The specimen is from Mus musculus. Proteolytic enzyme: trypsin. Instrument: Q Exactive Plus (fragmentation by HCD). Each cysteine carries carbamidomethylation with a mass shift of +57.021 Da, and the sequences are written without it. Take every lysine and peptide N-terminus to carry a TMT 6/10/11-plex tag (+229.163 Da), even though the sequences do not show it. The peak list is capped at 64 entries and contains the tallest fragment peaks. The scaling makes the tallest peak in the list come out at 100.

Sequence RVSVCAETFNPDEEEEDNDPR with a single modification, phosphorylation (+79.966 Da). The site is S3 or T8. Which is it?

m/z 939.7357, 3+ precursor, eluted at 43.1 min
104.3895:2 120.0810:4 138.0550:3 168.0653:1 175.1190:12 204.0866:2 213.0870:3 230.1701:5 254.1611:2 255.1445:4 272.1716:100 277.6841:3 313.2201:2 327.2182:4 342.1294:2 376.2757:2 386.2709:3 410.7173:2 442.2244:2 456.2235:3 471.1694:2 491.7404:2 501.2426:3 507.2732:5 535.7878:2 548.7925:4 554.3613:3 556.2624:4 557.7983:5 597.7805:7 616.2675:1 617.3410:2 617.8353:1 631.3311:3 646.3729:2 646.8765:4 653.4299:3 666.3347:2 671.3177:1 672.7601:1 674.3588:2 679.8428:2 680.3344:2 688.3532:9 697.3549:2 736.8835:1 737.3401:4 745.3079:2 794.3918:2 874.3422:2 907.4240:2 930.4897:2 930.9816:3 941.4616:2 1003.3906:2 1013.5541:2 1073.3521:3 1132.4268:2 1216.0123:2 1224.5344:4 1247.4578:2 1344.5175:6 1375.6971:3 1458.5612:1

Localized to S3: RVS[+79.9663]VCAETFNPDEEEEDNDPR. Checked against b5^2 at 456.2235, b6^2 at 491.7404 and b7^2 at 556.2624: S3 fits, no fit for T8.

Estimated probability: 99%
Ion assignments: 120.08 [immonium F] | 175.12 [y1] | 213.09 [int PD] | 230.17 [intact tag] | 254.16 [y2-H2O] | 255.14 [y2-NH3] | 272.17 [y2] | 277.68 [b3-H3PO4^2] | 327.22 [b4-H3PO4^2] | 342.13 [int PDE] | 386.27 [b1] | 456.22 [b5^2] | 471.17 [int PDEE] | 491.74 [b6^2] | 501.24 [y4] | 507.27 [b7-H3PO4^2] | 554.36 [b3-H3PO4] | 556.26 [b7^2] | 557.80 [b8-H3PO4^2] | 597.78 [b8-H2O^2] | 616.27 [y5] | 631.33 [b9-H3PO4^2] | 653.43 [b4-H3PO4] | 671.32 [b9-H2O^2] | 672.76 [y11^2] | 688.35 [b10-H3PO4^2] | 736.88 [b11-H3PO4^2] | 737.34 [b10^2] | 745.31 [y6] | 794.39 [b12-H3PO4^2] | 874.34 [y7] | 1003.39 [y8] | 1013.55 [b7-H3PO4] | 1132.43 [y9] | 1216.01 [b18^2] | 1224.53 [b19-H3PO4^2] | 1247.46 [y10] | 1344.52 [y11] | 1375.70 [b10-H3PO4] | 1458.56 [y12]